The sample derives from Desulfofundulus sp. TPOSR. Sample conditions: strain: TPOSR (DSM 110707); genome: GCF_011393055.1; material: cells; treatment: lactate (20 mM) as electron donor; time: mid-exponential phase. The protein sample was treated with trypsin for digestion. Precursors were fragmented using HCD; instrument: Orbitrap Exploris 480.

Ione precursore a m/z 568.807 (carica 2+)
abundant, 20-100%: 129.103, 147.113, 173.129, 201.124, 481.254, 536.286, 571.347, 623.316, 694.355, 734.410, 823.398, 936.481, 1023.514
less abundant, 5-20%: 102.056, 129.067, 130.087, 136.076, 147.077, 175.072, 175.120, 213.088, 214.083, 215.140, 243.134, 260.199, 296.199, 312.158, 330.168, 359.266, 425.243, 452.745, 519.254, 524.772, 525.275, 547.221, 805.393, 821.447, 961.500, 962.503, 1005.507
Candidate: LSLEASPTYR
Probability correct: 90%
Mods: none; Elemental formula: C50H81N13O17; Matched intensity: 62%; Bonds covered: 7 of 9; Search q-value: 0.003; Neutral mass: 1135.599 Da; Order not shown by the fragments: P7-Y9
Assignments: 175.12 = y1; 536.29 = y4; 623.32 = y5; 694.36 = y6; 823.40 = y7; 936.48 = y8; 1023.51 = y9; 201.12 = b2; 519.25 = y4-NH3; 805.39 = y7-H2O; 1005.51 = y9-H2O; 296.20 = b3-H2O; 425.24 = b4-H2O; 173.13 = a2; 215.14 = internal LE-CO; 243.13 = internal LE; 312.16 = internal SLE-H2O; 330.17 = internal SLE; 102.06 = imm. E; 136.08 = imm. Y